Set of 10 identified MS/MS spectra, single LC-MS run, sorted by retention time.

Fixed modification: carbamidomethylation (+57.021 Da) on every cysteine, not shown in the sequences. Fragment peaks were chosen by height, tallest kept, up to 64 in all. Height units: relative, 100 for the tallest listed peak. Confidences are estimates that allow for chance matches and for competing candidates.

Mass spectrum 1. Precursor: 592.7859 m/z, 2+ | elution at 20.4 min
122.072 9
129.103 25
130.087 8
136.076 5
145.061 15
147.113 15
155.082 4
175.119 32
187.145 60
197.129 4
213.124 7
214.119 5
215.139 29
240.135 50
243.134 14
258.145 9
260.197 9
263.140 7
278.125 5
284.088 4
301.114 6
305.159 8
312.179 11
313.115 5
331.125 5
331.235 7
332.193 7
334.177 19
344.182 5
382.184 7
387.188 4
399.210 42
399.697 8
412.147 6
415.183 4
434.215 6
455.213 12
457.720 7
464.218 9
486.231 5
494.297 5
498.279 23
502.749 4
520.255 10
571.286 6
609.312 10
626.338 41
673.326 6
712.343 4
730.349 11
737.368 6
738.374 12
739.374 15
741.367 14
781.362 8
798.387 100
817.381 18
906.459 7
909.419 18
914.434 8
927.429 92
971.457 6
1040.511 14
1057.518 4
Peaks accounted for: 175.12 (y1), 312.18 (y2), 399.21 (y3), 498.28 (y4), 626.34 (y5), 741.37 (y6), 798.39 (y7), 399.70 (y7^2), 927.43 (y8), 464.22 (y8^2), 1040.51 (y9), 145.06 (b1), 258.15 (b2), 387.19 (b3), 382.18 (y3-NH3), 609.31 (y5-NH3), 305.16 (y5-NH3^2), 781.36 (y7-NH3), 909.42 (y8-H2O), 455.21 (y8-H2O^2), 240.14 (b2-H2O), 215.14 (int LE-CO), 243.13 (int LE), 301.11 (int GDQ), 415.18 (int LEGD)
Best hit: [Carbamyl]-TLEGDQVSHR, very strong, 99%
Modified residues: carbamylation on the N-terminus | Elemental formula: C47H77N17O19 | Order not fixed by the main ion series: none

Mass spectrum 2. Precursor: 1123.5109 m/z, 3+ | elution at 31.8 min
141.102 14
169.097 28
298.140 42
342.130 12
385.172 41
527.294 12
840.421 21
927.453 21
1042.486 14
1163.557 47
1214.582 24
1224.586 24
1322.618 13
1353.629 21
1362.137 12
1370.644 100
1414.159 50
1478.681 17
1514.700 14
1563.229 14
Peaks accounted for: 527.29 (y5), 840.42 (y8), 927.45 (y9), 1224.59 (y12), 1353.63 (y13), 1163.56 (y24^2), 1370.64 (y28^2), 1414.16 (y29^2), 1478.68 (y30^2), 342.13 (b3), 1362.14 (y28-NH3^2), 141.10 (int PA-CO), 169.10 (int PA), 298.14 (int EPA), 385.17 (int PAES)
Best hit: DEPAESPSETPGPRPAGPAGDEPAESPSETPGPR, strong, 90%
Modified residues: none | Elemental formula: C140H214N40O57 | Order not fixed by the main ion series: D1-P3, P7-T10, P11-D21, P23-E25, P27-E29, T30-R34

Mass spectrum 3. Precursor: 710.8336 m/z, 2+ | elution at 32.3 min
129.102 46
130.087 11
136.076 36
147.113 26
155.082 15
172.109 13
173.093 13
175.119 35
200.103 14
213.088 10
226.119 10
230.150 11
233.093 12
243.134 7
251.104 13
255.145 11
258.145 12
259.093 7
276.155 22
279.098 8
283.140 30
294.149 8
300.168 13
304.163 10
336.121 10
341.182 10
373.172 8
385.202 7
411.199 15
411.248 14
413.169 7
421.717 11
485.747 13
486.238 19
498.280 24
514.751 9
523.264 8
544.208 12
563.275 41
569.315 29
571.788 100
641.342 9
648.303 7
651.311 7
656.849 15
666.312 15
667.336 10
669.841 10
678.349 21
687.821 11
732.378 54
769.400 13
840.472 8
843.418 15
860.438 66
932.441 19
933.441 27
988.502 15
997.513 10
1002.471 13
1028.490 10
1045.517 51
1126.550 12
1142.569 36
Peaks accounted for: 175.12 (y1), 411.25 (y3), 498.28 (y4), 569.32 (y5), 732.38 (y6), 860.44 (y7), 988.50 (y8), 1045.52 (y9), 523.26 (y9^2), 1142.57 (y10), 571.79 (y10^2), 279.10 (b2), 843.42 (y7-NH3), 421.72 (y7-H2O^2), 485.75 (y8-H2O^2), 486.24 (y8-NH3^2), 1028.49 (y9-NH3), 514.75 (y9-NH3^2), 563.28 (y10-NH3^2), 544.21 (b5-NH3), 251.10 (a2), 155.08 (int PG), 213.09 (int DP), 283.14 (int PGQ), 411.20 (int PGQQ), 136.08 (Y immonium)
Best hit: YDPGQQYASHVR, very strong, 99%
Modified residues: none | Elemental formula: C62H89N19O20 | Order not fixed by the main ion series: Y1-D2, H10-V11

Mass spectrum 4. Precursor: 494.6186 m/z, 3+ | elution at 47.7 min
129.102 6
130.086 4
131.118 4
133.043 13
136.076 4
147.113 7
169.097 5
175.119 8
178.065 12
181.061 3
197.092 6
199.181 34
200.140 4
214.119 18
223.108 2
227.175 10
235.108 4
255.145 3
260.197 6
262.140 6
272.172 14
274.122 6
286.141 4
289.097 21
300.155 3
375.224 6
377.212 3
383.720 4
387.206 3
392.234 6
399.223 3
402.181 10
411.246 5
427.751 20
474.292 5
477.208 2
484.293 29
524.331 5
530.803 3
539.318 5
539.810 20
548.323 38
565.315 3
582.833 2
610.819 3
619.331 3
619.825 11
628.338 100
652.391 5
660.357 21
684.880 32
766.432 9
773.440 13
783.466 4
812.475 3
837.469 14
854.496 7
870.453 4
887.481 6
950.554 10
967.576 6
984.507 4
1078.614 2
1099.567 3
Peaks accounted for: 175.12 (y1), 272.17 (y2), 783.47 (y6), 392.23 (y6^2), 854.50 (y7), 427.75 (y7^2), 967.58 (y8), 484.29 (y8^2), 548.32 (y9^2), 684.88 (y11^2), 227.18 (b2), 387.21 (b3), 255.15 (y2-NH3), 411.25 (y3-NH3), 524.33 (y4-NH3), 652.39 (y5-NH3), 766.43 (y6-NH3), 383.72 (y6-NH3^2), 837.47 (y7-NH3), 950.55 (y8-NH3), 1078.61 (y9-NH3), 539.81 (y9-NH3^2), 619.83 (y10-NH3^2), 199.18 (a2), 274.12 (int LC), 289.10 (int CQ), 402.18 (int LCQ), 133.04 (C(cam) immonium)
Best hit: ILCQLANQLRPR, very strong, 99%
Modified residues: only the fixed ones | Elemental formula: C63H112N22O17S | Order not fixed by the main ion series: N7-R10

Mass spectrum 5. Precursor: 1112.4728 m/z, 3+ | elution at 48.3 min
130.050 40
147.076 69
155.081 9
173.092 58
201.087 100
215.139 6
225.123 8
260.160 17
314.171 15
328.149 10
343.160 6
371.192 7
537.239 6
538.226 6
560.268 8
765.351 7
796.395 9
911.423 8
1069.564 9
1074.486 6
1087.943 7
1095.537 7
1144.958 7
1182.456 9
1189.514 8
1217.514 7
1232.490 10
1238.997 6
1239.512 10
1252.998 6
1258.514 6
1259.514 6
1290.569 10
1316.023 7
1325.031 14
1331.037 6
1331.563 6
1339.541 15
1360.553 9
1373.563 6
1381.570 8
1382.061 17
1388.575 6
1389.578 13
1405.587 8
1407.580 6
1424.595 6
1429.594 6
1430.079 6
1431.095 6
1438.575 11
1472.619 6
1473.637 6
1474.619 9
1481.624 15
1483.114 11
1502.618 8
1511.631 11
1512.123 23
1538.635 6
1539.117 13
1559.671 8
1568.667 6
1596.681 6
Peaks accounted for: 147.08 (y1), 260.16 (y2), 560.27 (y6), 796.40 (y8), 911.42 (y9), 1074.49 (y10), 1189.51 (y11), 1290.57 (y12), 1405.59 (y13), 1331.56 (y23^2), 1483.11 (y26^2), 1511.63 (y27^2), 201.09 (b2), 314.17 (b3), 371.19 (b4), 1388.58 (b24^2), 1538.64 (b28^2), 130.05 (y1-NH3), 1431.10 (y25-NH3^2), 1502.62 (y27-H2O^2), 173.09 (a2), 343.16 (int NDL), 1512.12 (y27^2 M+1)
Best hit: AELGSTDNDLERQEDEQDTDYDHVADGGLQ, strong, 90%
Modified residues: none | Elemental formula: C134H203N39O61 | Order not fixed by the main ion series: A1-E2, S5-D7, N8-Q17, H23-V24, A25-G28

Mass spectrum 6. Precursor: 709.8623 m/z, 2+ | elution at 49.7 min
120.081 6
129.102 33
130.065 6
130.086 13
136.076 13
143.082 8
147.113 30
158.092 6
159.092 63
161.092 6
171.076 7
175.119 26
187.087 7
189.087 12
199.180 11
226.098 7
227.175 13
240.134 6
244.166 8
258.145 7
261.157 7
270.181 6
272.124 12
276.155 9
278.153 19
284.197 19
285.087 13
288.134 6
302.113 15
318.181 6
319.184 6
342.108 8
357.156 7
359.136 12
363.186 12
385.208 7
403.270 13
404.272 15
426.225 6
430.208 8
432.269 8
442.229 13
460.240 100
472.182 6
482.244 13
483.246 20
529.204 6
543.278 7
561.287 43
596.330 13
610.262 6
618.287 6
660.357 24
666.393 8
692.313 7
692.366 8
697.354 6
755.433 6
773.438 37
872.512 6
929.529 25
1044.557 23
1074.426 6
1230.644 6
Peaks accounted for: 147.11 (y1), 276.16 (y2), 363.19 (y3), 460.24 (y4), 561.29 (y5), 660.36 (y6), 773.44 (y7), 872.51 (y8), 929.53 (y9), 1044.56 (y10), 1230.64 (y11), 189.09 (b2), 129.10 (y1-H2O), 130.09 (y1-NH3), 258.15 (y2-H2O), 442.23 (y4-H2O), 543.28 (y5-H2O), 755.43 (y7-H2O), 171.08 (b2-H2O), 357.16 (b3-H2O), 472.18 (b4-H2O), 529.20 (b5-H2O), 161.09 (a2), 270.18 (int GVI), 272.12 (int DGV), 288.13 (int TW), 302.11 (int WD), 359.14 (int WDG), 385.21 (int DGVI), 159.09 (W immonium)
Best hit: STWDGVIVTPSEK, very strong, 99%
Modified residues: none | Elemental formula: C63H99N15O22 | Order not fixed by the main ion series: S1-T2

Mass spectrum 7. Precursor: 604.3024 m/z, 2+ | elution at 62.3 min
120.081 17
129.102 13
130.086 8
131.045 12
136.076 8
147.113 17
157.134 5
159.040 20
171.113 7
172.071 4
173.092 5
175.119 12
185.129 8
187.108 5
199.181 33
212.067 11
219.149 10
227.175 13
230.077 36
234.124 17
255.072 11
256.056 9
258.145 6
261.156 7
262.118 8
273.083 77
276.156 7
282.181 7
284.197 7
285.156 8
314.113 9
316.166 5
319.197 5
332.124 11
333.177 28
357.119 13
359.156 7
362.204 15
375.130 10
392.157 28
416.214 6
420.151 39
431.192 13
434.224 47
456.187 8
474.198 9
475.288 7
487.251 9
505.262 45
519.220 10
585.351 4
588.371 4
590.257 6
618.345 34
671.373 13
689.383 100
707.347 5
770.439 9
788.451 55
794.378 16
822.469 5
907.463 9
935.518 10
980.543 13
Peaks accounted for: 147.11 (y1), 276.16 (y2), 333.18 (y3), 434.22 (y4), 505.26 (y5), 618.35 (y6), 689.38 (y7), 788.45 (y8), 935.52 (y9), 159.04 (b1), 273.08 (b2), 420.15 (b3), 519.22 (b4), 590.26 (b5), 129.10 (y1-H2O), 130.09 (y1-NH3), 258.15 (y2-H2O), 416.21 (y4-H2O), 487.25 (y5-H2O), 671.37 (y7-H2O), 770.44 (y8-H2O), 255.07 (b2-H2O), 256.06 (b2-NH3), 131.05 (a1), 392.16 (a3), 157.13 (int AL-CO), 171.11 (int VA), 173.09 (int AT), 185.13 (int AL), 234.12 (int NF-CO), 262.12 (int NF), 284.20 (int VAL), 359.16 (int ATGE), 120.08 (F immonium)
Best hit: [Carbamyl]-DNFVALATGEK, very strong, 99%
Modified residues: carbamylation on the N-terminus | Elemental formula: C52H82N14O19 | Order not fixed by the main ion series: none

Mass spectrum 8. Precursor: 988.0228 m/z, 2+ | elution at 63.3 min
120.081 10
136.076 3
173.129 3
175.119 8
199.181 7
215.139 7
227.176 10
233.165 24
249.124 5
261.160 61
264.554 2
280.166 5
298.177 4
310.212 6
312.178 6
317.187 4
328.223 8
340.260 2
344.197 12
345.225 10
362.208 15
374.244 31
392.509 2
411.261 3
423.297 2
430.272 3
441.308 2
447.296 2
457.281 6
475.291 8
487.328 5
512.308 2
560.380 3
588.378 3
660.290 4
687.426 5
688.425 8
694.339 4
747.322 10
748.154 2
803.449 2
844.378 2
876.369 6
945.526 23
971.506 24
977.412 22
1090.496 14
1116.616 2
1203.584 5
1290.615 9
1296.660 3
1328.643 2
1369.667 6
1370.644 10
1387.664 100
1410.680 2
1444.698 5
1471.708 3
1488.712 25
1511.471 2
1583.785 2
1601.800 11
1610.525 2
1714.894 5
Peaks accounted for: 175.12 (y1), 312.18 (y2), 660.29 (y5), 747.32 (y6), 876.37 (y7), 977.41 (y8), 1090.50 (y9), 1203.58 (y10), 1290.62 (y11), 1387.66 (y12), 694.34 (y12^2), 1488.71 (y13), 1601.80 (y14), 1714.89 (y15), 261.16 (b2), 374.24 (b3), 487.33 (b4), 588.38 (b5), 1369.67 (y12-H2O), 1370.64 (y12-NH3), 1583.79 (y14-H2O), 233.17 (a2), 560.38 (a5), 199.18 (int LL-CO), 215.14 (int LT), 227.18 (int LL), 280.17 (int PSI-H2O), 298.18 (int PSI), 310.21 (int LLT-H2O), 328.22 (int LLT), 340.26 (int LLL), 411.26 (int PSII), 441.31 (int LLLT), 512.31 (int PSIIT), 120.08 (F immonium)
Best hit: FLLLTPSIITESCSTHR, very strong, 99%
Modified residues: only the fixed ones | Elemental formula: C87H143N23O27S | Order not fixed by the main ion series: F1-L2, C13-T15

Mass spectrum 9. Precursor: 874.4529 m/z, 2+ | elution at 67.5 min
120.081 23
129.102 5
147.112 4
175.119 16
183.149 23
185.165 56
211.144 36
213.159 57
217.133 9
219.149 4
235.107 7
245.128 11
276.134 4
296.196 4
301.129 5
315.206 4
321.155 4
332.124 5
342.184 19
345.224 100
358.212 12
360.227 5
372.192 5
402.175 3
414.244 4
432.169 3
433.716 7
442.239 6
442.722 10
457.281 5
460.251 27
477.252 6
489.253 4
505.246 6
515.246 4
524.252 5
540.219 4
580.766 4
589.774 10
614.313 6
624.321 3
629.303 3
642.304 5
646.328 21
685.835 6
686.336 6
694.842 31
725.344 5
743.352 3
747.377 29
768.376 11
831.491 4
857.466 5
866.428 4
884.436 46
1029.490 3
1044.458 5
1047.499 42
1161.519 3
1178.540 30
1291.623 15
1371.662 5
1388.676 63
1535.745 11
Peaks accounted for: 175.12 (y1), 345.22 (y3), 460.25 (y4), 646.33 (y5), 747.38 (y6), 884.44 (y7), 442.72 (y7^2), 1047.50 (y8), 524.25 (y8^2), 1178.54 (y9), 589.77 (y9^2), 1291.62 (y10), 1388.68 (y11), 694.84 (y11^2), 1535.75 (y12), 768.38 (y12^2), 213.16 (b2), 360.23 (b3), 457.28 (b4), 442.24 (y4-H2O), 629.30 (y5-NH3), 866.43 (y7-H2O), 433.72 (y7-H2O^2), 1029.49 (y8-H2O), 515.25 (y8-H2O^2), 1161.52 (y9-NH3), 580.77 (y9-H2O^2), 1371.66 (y11-NH3), 685.84 (y11-H2O^2), 185.17 (a2), 183.15 (int PL-CO), 211.14 (int PL), 217.13 (int FP-CO), 245.13 (int FP), 301.13 (int YH), 342.18 (int PLM), 358.21 (int FPL), 402.18 (int YHT), 432.17 (int MYH), 489.25 (int FPLM), 505.25 (int PLMY), 540.22 (int HTWN[Deamidated]), 642.30 (int PLMYH), 743.35 (int PLMYHT), 120.08 (F immonium), 686.34 (y11-H2O^2 M+1)
Best hit: LVFPLMYHTWN[Deamidated]GIR, very strong, 99%
Modified residues: deamidation on N11 | Elemental formula: C84H122N20O19S | Order not fixed by the main ion series: L1-V2, G12-I13

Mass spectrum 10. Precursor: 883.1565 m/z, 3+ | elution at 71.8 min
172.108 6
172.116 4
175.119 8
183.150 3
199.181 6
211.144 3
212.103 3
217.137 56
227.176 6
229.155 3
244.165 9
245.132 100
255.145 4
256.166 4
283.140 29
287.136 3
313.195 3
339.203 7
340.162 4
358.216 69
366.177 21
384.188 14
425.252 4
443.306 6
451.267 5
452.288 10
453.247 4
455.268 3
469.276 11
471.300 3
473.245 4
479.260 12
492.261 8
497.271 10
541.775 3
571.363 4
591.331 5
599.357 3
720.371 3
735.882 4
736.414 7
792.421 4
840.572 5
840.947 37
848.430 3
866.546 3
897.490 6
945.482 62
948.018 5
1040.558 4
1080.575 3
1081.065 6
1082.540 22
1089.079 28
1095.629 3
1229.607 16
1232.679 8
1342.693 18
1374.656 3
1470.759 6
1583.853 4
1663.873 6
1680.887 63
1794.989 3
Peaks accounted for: 175.12 (y1), 492.26 (y4), 591.33 (y5), 720.37 (y6), 848.43 (y7), 945.48 (y8), 473.25 (y8^2), 1082.54 (y9), 541.78 (y9^2), 1229.61 (y10), 1342.69 (y11), 1470.76 (y12), 735.88 (y12^2), 792.42 (y13^2), 1680.89 (y14), 840.95 (y14^2), 897.49 (y15^2), 948.02 (y16^2), 1040.56 (y18^2), 1089.08 (y19^2), 245.13 (b2), 358.22 (b3), 471.30 (b4), 1663.87 (y14-NH3), 1080.58 (y19-NH3^2), 217.14 (a2), 443.31 (a4), 183.15 (int IP-CO), 199.18 (int IL-CO), 211.14 (int IP), 227.18 (int IL), 283.14 (int PGQ), 287.14 (int GQT), 339.20 (int PLQ), 384.19 (int PGQT), 452.29 (int LPLQ), 497.27 (int PGQTL), 599.36 (int PLQLF), 736.41 (int PLQLFH)
Best hit: MILIPGQTLPLQLFHPQEVSMVR, very strong, 99%
Modified residues: none | Elemental formula: C121H199N31O31S2 | Order not fixed by the main ion series: M1-I2, G6-Q7, S20-V22

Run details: Taxonomy: Homo sapiens. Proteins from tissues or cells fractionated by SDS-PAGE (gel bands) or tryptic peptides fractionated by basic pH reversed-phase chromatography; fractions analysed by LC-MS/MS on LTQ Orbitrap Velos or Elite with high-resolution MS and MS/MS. The sample: clinical group: histologically normal; time: adult; material: CD4+ T cells; extract: basic reversed-phase peptide fractionation; method: basic reversed-phase fractionation, LTQ Orbitrap Elite; fraction: 04. Fragmentation: HCD.